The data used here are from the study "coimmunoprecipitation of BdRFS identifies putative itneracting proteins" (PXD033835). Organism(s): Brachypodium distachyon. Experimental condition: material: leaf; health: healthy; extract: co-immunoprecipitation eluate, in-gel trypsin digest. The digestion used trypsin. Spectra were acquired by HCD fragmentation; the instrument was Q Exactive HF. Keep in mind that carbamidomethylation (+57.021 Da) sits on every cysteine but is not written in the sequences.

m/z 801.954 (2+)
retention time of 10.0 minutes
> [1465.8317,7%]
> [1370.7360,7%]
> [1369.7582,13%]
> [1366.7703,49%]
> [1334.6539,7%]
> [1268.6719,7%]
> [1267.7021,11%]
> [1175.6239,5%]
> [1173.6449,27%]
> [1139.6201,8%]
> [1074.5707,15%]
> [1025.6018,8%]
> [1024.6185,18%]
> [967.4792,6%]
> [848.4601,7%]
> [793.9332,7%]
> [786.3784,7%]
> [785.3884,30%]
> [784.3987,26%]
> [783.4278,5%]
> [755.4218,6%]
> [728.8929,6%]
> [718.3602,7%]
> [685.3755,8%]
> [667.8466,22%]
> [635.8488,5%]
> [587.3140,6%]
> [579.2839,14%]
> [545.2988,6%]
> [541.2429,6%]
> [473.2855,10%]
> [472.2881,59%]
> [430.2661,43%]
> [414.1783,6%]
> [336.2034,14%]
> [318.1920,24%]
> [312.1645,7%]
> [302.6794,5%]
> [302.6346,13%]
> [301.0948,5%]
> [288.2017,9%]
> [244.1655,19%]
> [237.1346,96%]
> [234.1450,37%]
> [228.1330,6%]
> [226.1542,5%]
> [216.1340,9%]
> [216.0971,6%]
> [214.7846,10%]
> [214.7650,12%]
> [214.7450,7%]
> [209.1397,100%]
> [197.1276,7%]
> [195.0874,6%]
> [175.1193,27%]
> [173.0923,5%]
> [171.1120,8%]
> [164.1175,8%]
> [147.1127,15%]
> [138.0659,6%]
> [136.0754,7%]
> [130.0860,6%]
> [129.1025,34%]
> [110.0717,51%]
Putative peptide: HVVQDLRPEVPVSK
Probability: 99%
Modified residues: none
Chemical formula: C71H119N21O21
Cleavages seen: 10 of 13
Residues the ladder does not order: Q4-D5, L6-R7, P8-E9
Fragment matches:
H immonium: 110.07
y1-H2O: 129.10
y1-NH3: 130.09
y1: 147.11
VP internal: 197.13
a2: 209.14
y2-H2O: 216.13
VQ internal: 228.13
y2: 234.15
b2: 237.13
b3-H2O: 318.19
b3: 336.20
y4: 430.27
b5: 579.28
b10++: 587.31
b11++: 635.85
b12++: 685.38
b13++: 728.89
y7: 755.42
b7: 848.46
y9: 1024.62
b9: 1074.57
b10: 1173.64
y11: 1267.70
y12: 1366.77
b12: 1369.76
y13: 1465.83